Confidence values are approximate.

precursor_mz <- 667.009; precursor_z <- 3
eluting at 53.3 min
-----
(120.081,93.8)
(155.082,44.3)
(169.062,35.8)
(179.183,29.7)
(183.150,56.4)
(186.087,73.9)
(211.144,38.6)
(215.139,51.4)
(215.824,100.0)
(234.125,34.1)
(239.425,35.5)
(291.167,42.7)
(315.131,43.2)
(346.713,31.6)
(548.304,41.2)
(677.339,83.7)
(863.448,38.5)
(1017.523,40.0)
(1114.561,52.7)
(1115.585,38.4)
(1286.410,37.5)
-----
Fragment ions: 120.081 -> imm. F, 186.087 -> b2, 183.150 -> internal PL-CO, 155.082 -> internal PG, 315.131 -> b3, 291.167 -> y3, 548.304 -> y6, 1017.523 -> y11, 211.144 -> internal PL, 863.448 -> y9, 169.062 -> b2-NH3
Top hit: GQEVNFPLPGPSVEGSLSGK, probability 0.90
Backbone bonds with an ion: 6 of 19
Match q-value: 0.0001
Cleavage: one end was not made by the enzyme
Order taken from the database: G1-Q2, V4-P9, G10-P11, S12-E14, G15-L17, S18-K20

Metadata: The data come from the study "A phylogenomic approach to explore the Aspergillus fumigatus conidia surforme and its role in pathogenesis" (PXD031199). Experimental condition: material: conidial surface peptides (trypsin shaving); medium: potato dextrose agar. Enzyme used for proteolysis: trypsin. These spectra were measured on Q Exactive HF.